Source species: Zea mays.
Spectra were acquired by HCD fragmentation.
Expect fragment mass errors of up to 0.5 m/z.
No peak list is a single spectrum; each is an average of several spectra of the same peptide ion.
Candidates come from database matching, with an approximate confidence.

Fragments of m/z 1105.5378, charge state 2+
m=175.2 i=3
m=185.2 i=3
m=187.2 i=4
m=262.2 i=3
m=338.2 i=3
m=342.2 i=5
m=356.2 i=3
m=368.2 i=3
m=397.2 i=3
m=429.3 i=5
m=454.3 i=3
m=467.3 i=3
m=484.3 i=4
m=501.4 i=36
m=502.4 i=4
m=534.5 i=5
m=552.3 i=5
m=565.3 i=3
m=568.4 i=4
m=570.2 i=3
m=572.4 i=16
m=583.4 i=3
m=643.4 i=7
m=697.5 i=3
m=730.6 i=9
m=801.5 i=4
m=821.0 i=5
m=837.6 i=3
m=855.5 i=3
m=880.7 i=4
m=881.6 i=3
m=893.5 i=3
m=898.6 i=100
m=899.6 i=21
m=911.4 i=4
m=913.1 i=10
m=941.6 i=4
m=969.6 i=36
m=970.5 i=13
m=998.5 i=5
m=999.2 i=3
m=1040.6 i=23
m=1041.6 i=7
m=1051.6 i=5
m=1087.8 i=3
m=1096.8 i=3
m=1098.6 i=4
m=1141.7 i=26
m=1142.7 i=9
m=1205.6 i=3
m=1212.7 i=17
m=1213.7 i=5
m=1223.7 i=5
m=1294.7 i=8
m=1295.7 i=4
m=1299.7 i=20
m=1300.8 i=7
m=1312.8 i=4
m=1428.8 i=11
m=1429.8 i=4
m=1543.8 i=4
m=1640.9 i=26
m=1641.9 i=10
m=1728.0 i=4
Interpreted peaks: 175.2 = y1 +R, 262.2 = y2 +S, 501.4 = y5 +PAA, 572.4 = y6 +A, 643.4 = y7 +A, 730.6 = y8 +S, 801.5 = y9 +A, 898.6 = y10 +P, 969.6 = y11 +A, 1040.6 = y12 +A, 1141.7 = y13 +T, 1212.7 = y14 +A, 1299.7 = y15 +S, 1428.8 = y16 +E, 1543.8 = y17 +D, 1640.9 = y18 +P, 821.0 = y18++, 1728.0 = y19 +S, 913.1 = y20++ +P, 941.6 = y21++ +G, 911.4 = b10, 998.5 = b11 +S, 1312.8 = b15, 484.3 = y5-NH3, 368.2 = b5-H2O, 552.3 = b7-H2O, 893.5 = b10-H2O, 1051.6 = b12-H2O, 1223.7 = b14-H2O, 1294.7 = b15-H2O, 187.2 = a2, 1096.8 = p-H2O++, 502.4 = y5 isotope, 899.6 = y10 isotope, 1142.7 = y13 isotope, 1300.8 = y15 isotope, 1429.8 = y16 isotope, 1641.9 = y18 isotope
Best match: TLGGGPSPDESATAAPASAAPAASR (almost certain)
Modified residues: none | Intensity explained: 82% | Order not fixed by the main ion series: T1-G4, P21-A23